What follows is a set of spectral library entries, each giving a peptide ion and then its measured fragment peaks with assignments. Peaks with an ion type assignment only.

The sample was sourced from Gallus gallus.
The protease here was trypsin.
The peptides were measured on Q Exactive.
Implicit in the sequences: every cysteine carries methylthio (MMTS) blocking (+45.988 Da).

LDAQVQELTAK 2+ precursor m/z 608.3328
(229.118 100) "b2"; (788.451 91) "y7"; (201.121 73) "a2"; (689.383 64) "y6"; (319.198 41) "y3"; (987.544 37) "y9";
(1102.573 33) "y10"; (101.071 33) "imm(Q)"; (561.325 32) "y5"; (147.113 31) "y1"; (672.359 27) "y6-NH3"; (899.484 26) "y8-NH3";
(432.282 26) "y4"; (218.150 21) "y2"; (916.507 19) "y8"; (449.752 16) "y8-H2O(2+)"; (428.214 15) "b4"; (357.178 14) "internal VQE";
(215.138 11) "internal LT"; (1085.550 10) "y10-NH3"; (371.192 8) "internal QEL"; (339.168 8) "internal VQE-H2O"; (770.434 7) "y7-H2O"; (102.055 7) "imm(E)"
Probability correct: 0.99

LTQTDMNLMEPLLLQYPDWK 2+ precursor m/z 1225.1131
(545.272 100) "y4"; (1272.695 96) "y10"; (708.333 57) "y5"; (333.193 49) "y2"; (1532.755 43) "y12"; (949.472 37) "y7";
(1401.716 35) "y11"; (101.072 24) "imm(Q)"; (728.433 21) "internal PLLLQY"; (818.370 20) "y6-H2O"; (787.331 17) "b7-NH3"; (230.114 15) "internal TQ";
(804.359 15) "b7"; (325.187 13) "b3-H2O"; (917.427 13) "b8"; (215.139 12) "b2"; (197.129 12) "b2-H2O"; (136.076 12) "imm(Y)";
(690.324 12) "b6"; (836.406 12) "y6"; (565.371 12) "internal PLLLQ"; (129.103 12) "y1-H2O"; (159.092 12) "imm(W)"; (213.087 11) "internal PD";
(345.141 10) "internal QTD"; (147.113 10) "y1"; (228.134 9) "internal NL"; (444.248 8) "b4"; (327.132 7) "internal QTD-H2O"; (399.167 6) "internal PDW";
(185.092 6) "internal PD-CO"; (527.266 6) "y4-H2O"; (104.053 5) "imm(M)"
Probability correct: 0.99

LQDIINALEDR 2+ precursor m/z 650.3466
(1058.551 100) "y9"; (175.119 70) "y1"; (830.440 65) "y7"; (357.178 61) "b3"; (717.353 47) "y6"; (101.071 45) "imm(Q)";
(603.313 11) "y5"; (290.146 11) "y2"; (112.087 11) "imm(R-NH3)"
Probability correct: 0.99

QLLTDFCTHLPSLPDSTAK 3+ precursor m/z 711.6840
(915.478 100) "y9"; (110.072 50) "imm(H)"; (618.310 43) "y6"; (120.081 18) "imm(F)"; (242.150 17) "b2"; (889.908 15) "y16(2+)";
(1028.567 15) "y10"; (950.412 15) "b8-H2O"; (583.319 15) "y11(2+)"; (147.113 12) "y1"; (946.450 12) "y17(2+)"; (406.231 11) "y4";
(224.138 9) "b2-H2O"; (544.238 9) "b9-H2O(2+)"; (355.235 9) "b3"; (218.148 8) "y2"; (818.430 8) "y8"; (338.206 7) "b3-NH3";
(897.457 7) "y9-H2O"; (731.387 7) "y7"; (458.244 7) "y9(2+)"; (101.071 7) "a1"; (251.151 7) "internal HL"; (1165.615 7) "y11";
(839.385 6) "y15(2+)"; (553.298 6) "b5-H2O"; (439.258 5) "b4-NH3"; (1087.468 5) "b9-H2O"; (781.867 5) "y14(2+)"; (849.363 5) "b7-H2O"
Probability correct: 0.99

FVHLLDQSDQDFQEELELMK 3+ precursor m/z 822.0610
(120.081 100) "imm(F)"; (891.452 52) "y7"; (384.204 47) "b3"; (1019.506 42) "y8"; (110.072 38) "imm(H)"; (497.287 36) "b4";
(147.111 34) "y1"; (610.364 31) "b5"; (725.403 31) "b6"; (1298.604 31) "b11"; (278.152 29) "y2"; (1002.484 28) "y8-NH3";
(1281.600 28) "y10"; (101.071 28) "imm(Q)"; (853.457 27) "b7"; (1055.522 27) "b9"; (762.411 26) "y6"; (633.360 25) "y5";
(520.278 23) "y4"; (1166.576 22) "y9"; (940.493 13) "b8"; (479.260 12) "internal HLLD"; (251.151 11) "internal HL"; (276.135 11) "internal FQ";
(501.253 11) "y8-H2O(2+)"; (219.148 10) "a2"; (649.805 10) "b11(2+)"; (873.433 9) "y7-H2O"
Probability correct: 0.99